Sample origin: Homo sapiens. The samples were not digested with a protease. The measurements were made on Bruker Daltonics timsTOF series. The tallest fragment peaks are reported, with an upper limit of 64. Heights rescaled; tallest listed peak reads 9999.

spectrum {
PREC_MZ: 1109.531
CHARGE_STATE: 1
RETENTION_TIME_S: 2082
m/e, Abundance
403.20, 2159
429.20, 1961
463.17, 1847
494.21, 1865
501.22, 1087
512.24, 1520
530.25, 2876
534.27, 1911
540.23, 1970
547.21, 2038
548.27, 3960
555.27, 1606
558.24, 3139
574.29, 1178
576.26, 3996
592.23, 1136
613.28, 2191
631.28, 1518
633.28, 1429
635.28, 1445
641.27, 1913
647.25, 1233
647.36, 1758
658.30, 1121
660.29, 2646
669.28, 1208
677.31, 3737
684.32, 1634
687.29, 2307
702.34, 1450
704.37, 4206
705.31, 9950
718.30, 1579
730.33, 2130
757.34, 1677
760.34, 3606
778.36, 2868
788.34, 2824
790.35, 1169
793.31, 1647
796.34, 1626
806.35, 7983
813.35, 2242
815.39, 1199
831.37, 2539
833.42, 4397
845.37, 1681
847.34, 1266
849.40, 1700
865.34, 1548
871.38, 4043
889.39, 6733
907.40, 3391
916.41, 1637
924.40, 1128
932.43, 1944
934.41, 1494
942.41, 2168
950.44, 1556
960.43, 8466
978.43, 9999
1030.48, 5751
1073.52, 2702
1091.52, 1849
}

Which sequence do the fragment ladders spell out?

Since the precursor at m/z 1109.531 has charge 1+, its neutral mass is 1108.524 Da.

y series, reading in from the C-terminus, initial value water plus a proton (19.018):
y? 534.27: +515.25 = an open gap
y? 647.36: +113.09 = L/I
y? 704.37: +57.01 = G
y? 833.42: +129.05 = E
Taking the last y ion from MH+ leaves 276.11 = a gap consistent with E + F

Beginning at a proton (1.007), read the b ions from the N-terminus:
b? 463.17: +462.16 = an open gap
b? 576.26: +113.09 = L/I
b? 705.31: +129.05 = E
b? 806.35: +101.04 = T
b? 907.40: +101.05 = T
b? 978.43: +71.03 = A
How far from the last b ion to MH+ minus water? 113.09 = L/I

These singly charged ions give only part of the sequence: [276.11 Da]EGLETTAL. Mass does not tell L from I, so L stands for either.

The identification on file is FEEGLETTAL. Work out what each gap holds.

The gap of 276.11 is FE, calculated 276.111.
Peptide mass: 1108.529 Da (calculated).

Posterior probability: 0.99
Fragment ions:
ion	m/z
y5	534.27
y6	647.36
y7	704.37
y8	833.42
b4	463.17
b5	576.26
b6	705.31
b7	806.35
b8	907.40
b9	978.43
y8-H2O	815.39
b5-H2O	558.24
b6-H2O	687.29
b7-H2O	788.34
b8-H2O	889.39
b9-H2O	960.43
a5	548.27
a6	677.31
a7	778.36
a9	950.44
p-H2O	1091.52
internal-EEGL	429.20